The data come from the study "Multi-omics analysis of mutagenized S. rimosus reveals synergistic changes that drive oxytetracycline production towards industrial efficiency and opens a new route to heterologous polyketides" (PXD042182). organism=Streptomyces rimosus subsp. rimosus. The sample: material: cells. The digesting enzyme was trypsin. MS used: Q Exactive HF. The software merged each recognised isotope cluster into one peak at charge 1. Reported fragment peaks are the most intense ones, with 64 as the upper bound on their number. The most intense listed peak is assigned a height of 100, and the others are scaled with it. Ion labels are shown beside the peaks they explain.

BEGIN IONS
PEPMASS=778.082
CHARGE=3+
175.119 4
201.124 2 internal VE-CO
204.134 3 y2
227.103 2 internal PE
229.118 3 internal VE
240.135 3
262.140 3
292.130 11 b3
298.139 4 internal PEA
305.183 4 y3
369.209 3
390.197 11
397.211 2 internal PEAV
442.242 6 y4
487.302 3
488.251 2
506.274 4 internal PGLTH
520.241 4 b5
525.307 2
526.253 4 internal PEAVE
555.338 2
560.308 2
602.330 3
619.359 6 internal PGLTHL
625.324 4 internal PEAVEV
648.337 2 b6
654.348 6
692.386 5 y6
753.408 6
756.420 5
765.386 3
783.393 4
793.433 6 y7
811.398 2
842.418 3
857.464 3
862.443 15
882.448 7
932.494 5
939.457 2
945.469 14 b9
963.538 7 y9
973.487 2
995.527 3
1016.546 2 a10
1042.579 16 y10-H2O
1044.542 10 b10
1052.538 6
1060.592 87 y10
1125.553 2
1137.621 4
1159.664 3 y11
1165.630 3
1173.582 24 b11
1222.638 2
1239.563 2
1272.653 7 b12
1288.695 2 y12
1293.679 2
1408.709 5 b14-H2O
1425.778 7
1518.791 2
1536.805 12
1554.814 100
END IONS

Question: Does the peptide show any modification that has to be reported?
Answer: No reportable modification.

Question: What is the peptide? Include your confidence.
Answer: {"SGFVEKPEAVEVPGLTHLHTGK": "firm"}

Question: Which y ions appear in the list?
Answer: y2, y3, y4, y6, y7, y9, y10, y11 and y12.

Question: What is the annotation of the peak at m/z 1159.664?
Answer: The peak at m/z 1159.664 is assigned to y11, which represents the last 11 residues (VPGLTHLHTGK), charge 1+.

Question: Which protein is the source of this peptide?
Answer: Phosphoribosylaminoimidazole-succinocarboxamide synthase (purC, A0ABY3Z2Z7), residues 2 to 23.